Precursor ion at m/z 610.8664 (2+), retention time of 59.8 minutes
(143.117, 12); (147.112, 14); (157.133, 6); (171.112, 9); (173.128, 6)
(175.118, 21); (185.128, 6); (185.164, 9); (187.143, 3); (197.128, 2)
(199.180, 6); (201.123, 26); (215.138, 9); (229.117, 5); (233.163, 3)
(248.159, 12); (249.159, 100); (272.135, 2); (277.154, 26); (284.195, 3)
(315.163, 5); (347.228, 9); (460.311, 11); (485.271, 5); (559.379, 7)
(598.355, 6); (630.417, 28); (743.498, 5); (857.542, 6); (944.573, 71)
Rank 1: YLSNLAVLVTK
Certainty: almost certain
Elemental formula: C57H97N13O16 | Calculated mass: 1219.7176 Da | Error: +0.5 ppm | Explained intensity: 83% | Bond coverage: 9 of 10 | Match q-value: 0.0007 | Residues whose order the peaks leave open: Y1-L2
Fragment matches:
  143.117 AV-CO internal
  147.112 y1
  157.133 LA-CO internal
  171.112 AV internal
  173.128 LS-CO internal
  185.128 LA internal
  201.123 LS internal
  248.159 y2
  249.159 a2
  277.154 b2
  284.195 LAV internal
  315.163 LSN internal
  347.228 y3
  460.311 y4
  559.379 y5
  630.417 y6
  743.498 y7
  857.542 y8
  944.573 y9

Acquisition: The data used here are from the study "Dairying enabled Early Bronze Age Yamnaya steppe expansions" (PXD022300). Sample details: organism: Homo sapiens; material: dental calculus (ancient). Proteins were cut into peptides with trypsin. MS used: Q Exactive HF.